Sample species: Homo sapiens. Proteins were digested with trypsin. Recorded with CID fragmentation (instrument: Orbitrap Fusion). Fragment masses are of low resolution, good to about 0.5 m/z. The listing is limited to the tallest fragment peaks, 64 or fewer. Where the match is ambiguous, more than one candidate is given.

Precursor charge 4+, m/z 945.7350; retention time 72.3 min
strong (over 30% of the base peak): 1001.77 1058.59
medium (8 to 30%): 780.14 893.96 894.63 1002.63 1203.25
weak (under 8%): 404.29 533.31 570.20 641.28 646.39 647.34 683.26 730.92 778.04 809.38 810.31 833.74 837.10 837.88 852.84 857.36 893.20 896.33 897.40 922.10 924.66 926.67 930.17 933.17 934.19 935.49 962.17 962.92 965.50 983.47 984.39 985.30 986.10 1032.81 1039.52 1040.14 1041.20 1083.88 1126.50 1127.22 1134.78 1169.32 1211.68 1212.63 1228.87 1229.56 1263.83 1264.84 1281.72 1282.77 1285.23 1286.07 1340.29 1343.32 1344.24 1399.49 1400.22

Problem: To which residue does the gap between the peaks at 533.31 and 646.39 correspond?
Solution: Delta = 113.08; match: leucine or isoleucine (L/I) (residue mass 113.08).

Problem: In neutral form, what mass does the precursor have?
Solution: That works out to 3778.911 Da: (m/z − 1.00728) × 4.

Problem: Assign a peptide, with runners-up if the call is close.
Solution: {"(tmt)-ILNDVQDRFEVNISELPDEIDISSYIEQTR": 0.99}

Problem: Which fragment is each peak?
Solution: 1001.77 -> b15(2+), 893.96 -> b13(2+), 894.63 -> b6-18, 780.14 -> b11(2+), 533.31 -> y4, 646.39 -> y5, 983.47 -> y8, 984.39 -> y8 iso1, 809.38 -> y6, 1211.68 -> y10, 1285.23 -> b20(2+), 404.29 -> y3, 810.31 -> y6 iso1, 965.50 -> y8-18, 1212.63 -> y10 iso1

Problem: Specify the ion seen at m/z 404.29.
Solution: Peak m/z 404.29 -> y3: the last 3 residues (QTR), charge 1+.